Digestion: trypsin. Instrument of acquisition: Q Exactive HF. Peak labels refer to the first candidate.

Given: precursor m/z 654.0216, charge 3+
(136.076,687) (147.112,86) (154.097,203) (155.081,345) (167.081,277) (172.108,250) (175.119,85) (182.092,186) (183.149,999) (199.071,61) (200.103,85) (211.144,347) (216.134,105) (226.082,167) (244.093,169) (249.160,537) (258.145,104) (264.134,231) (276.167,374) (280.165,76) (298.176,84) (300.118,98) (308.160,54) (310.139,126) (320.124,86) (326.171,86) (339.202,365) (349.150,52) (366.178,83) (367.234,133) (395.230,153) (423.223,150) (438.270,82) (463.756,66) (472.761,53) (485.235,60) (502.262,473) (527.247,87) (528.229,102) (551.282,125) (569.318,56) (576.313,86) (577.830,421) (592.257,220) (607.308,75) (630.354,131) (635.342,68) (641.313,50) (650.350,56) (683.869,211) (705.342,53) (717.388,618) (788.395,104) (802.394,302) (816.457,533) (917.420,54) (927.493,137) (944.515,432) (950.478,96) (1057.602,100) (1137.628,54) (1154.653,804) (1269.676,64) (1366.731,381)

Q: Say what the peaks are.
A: 175.119 -> y1; 276.167 -> y2; 502.262 -> y4; 630.354 -> y5; 717.388 -> y6; 816.457 -> y7; 944.515 -> y8; 472.761 -> y8 2+; 1057.602 -> y9; 1154.653 -> y10; 577.830 -> y10 2+; 1269.676 -> y11; 635.342 -> y11 2+; 1366.731 -> y12; 683.869 -> y12 2+; 200.103 -> b2; 485.235 -> y4-NH3; 927.493 -> y8-NH3; 463.756 -> y8-H2O 2+; 1137.628 -> y10-NH3; 569.318 -> y10-NH3 2+; 182.092 -> b2-H2O; 366.178 -> b4-H2O; 576.313 -> b6-H2O; 788.395 -> b8-H2O; 172.108 -> a2; 183.149 -> internal PI-CO; 211.144 -> internal PI; 216.134 -> internal SK; 280.165 -> internal SPI-H2O; 298.176 -> internal SPI; 310.139 -> internal PDP; 326.171 -> internal IPD; 339.202 -> internal PLQ; 395.230 -> internal PSPI; 423.223 -> internal PIPD; 438.270 -> internal PLQV; 551.282 -> internal PDPLQ; 607.308 -> internal PSPIPD; 650.350 -> internal PDPLQV

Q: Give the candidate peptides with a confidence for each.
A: QAPSPIPDPLQVSKPETR (confident)